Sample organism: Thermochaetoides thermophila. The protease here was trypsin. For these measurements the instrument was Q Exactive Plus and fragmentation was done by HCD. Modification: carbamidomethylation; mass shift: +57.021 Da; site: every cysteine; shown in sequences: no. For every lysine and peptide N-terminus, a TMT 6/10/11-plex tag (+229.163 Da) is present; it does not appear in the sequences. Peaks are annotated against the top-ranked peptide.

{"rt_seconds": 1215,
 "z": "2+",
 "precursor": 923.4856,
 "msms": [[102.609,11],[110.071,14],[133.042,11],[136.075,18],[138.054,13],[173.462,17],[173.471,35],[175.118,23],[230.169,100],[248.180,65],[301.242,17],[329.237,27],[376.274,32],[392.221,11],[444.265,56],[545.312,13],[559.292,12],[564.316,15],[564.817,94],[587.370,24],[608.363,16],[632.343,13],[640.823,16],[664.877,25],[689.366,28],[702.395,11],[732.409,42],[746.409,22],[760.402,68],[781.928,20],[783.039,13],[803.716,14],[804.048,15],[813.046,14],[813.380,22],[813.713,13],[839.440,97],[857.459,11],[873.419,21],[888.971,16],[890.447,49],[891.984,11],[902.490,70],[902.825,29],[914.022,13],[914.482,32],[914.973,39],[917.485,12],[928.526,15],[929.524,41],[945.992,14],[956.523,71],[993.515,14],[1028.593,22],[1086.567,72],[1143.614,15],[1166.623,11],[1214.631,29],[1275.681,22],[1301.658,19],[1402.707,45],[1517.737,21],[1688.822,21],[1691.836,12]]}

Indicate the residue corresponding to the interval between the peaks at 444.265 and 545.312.
Spacing 101.047 -> threonine (T), residue mass 101.048.

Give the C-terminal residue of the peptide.
Arginine, i.e. R.

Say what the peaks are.
175.118 y1+, 559.292 y5+, 890.447 y8+, 1086.567 y10+, 1214.631 y12+, 1301.658 y13+, 1402.707 y14+, 1517.737 y15+, 329.237 b1+, 444.265 b2+, 545.312 b3+, 632.343 b4+, 689.366 b5+, 760.402 b6+, 857.459 b7+, 956.523 b8+, 873.419 y8-NH3+, 839.440 b7-H2O+, 301.242 a1+, 732.409 a6+, 928.526 a8+, 914.482 precursor-H2O++, 914.973 precursor-NH3++, 230.169 cleaved tag

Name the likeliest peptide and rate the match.
VDTSGAPVPFSGVNNR
P(correct): 0.99

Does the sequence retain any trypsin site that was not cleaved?
None were missed.

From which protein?
Lon protease homolog 2, peroxisomal (CTHT_0033370, G0S5R7, Chaetomium thermophilum), residues 307 to 322.

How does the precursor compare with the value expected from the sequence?
The m/z should be 923.4865 in theory, so the error is -0.9 ppm.

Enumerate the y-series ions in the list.
y1, y5, y8, y10, y12, y13, y14 and y15.